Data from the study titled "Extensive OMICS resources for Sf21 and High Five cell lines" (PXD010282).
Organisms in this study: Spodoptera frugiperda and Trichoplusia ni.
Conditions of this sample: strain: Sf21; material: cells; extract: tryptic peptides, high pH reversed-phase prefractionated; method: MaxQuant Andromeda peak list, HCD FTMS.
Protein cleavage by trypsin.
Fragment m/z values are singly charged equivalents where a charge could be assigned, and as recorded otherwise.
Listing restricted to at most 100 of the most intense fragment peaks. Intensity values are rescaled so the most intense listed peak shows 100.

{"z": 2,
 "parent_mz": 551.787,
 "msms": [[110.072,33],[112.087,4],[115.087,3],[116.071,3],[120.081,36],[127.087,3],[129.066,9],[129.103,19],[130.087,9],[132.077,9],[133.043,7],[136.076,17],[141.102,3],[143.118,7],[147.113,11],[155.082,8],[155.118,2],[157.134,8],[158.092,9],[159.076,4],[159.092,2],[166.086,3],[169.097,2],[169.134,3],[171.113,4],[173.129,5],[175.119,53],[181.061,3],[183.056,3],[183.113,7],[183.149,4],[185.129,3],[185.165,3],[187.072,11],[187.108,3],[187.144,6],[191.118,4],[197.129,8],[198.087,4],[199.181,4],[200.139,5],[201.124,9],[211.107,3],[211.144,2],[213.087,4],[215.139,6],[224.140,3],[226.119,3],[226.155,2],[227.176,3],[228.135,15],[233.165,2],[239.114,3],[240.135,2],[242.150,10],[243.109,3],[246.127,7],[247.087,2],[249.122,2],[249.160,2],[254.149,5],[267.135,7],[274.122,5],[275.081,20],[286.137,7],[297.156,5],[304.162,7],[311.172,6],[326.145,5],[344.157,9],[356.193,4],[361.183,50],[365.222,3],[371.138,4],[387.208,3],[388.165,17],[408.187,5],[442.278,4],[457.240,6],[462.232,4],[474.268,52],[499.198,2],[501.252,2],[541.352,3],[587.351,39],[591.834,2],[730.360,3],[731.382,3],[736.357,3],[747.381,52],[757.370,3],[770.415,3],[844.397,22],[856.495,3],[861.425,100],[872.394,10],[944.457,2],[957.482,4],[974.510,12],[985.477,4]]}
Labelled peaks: imm R-NH3 (112.087), b2 (129.066), imm C(cam) (133.043), internal LG-CO (143.118), internal AI-CO (157.134), y1-NH3 (158.092), internal GE-CO (159.076), internal LG (171.113), y1 (175.119), internal AI (185.129), internal GE (187.072), internal LL-CO (199.181), internal IN-CO (200.139), b3-H2O (224.140), internal LL (227.176), internal IN (228.135), b3 (242.150), internal C(cam)L-CO (246.127), internal NC(cam)-CO (247.087), internal C(cam)L (274.122), internal NC(cam) (275.081), y2 (304.162), y3-NH3 (344.157), b4 (356.193), y3 (361.183), internal C(cam)LL (387.208), internal INC(cam) (388.165), y4-NH3 (457.240), y4 (474.268), b5-NH3 (499.198), internal INC(cam)L (501.252), y5 (587.351), y6-NH3 (730.360), y6 (747.381), y7-NH3 (844.397), y7 (861.425), y8-NH3 (957.482), y8 (974.510)
Possible identities:
1) GAINC(cam)LLGER (confidence 0.99)
Modified residues: carbamidomethylation on C5
Share of listed intensity explained: 62%
Bond coverage: 8 of 9
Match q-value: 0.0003
Neutral mass: 1101.559 Da